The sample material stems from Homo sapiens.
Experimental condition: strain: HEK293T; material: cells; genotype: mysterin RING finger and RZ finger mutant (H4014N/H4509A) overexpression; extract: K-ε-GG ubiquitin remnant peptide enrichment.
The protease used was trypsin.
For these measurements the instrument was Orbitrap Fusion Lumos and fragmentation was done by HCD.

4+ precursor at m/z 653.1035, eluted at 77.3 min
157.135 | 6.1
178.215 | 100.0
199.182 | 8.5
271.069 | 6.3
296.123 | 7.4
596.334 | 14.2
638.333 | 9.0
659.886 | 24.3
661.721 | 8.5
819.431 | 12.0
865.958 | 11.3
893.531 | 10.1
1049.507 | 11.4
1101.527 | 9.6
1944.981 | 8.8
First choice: [Gln->pyro-Glu]-QTTSNLGHLNK[GG]PSIQALIHGLNR (60%)
Measured neutral mass: 2608.385 Da
Fragment assignments: 296.123 -> b3-H2O, 596.334 -> y5, 659.886 -> y12 2+, 893.531 -> y8, 1049.507 -> b10